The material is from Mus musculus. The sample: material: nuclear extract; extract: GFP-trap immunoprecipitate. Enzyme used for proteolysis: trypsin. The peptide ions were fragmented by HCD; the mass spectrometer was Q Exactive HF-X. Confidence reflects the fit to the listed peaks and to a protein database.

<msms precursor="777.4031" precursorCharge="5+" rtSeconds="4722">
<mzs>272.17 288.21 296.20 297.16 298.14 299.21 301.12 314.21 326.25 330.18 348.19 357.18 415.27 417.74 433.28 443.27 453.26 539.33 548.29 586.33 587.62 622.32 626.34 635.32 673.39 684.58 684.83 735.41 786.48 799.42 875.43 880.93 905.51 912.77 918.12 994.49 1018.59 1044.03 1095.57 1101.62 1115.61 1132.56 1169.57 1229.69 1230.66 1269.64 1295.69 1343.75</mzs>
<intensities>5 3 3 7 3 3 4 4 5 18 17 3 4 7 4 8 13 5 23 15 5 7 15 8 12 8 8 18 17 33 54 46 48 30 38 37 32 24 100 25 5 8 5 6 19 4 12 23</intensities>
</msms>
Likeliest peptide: LPQPEAVVALLQGVQTDREGPTAGWHNGPHTPWAPR 0.90
PTMs: none; Chemical formula: C174H264N52O50; Mass error: +2.0 ppm; Matched intensity: 30%; Source protein: Protein scribble homolog (Scrib, Q80U72); Organism: Mus musculus; Measured neutral mass: 3881.979 Da; Order not shown by the fragments: L1-V7, V8-A9, G13-W25, N27-T31, P32-A34, P35-R36
Annotation: 272.17 y2, 298.14 internal PEA, 622.32 internal PQPEAV, 626.34 y5, 635.32 y11^2+, 735.41 b7, 875.43 y24^3+, 905.51 b9, 918.12 y25^3+, 1018.59 b10, 1132.56 y10, 1269.64 y11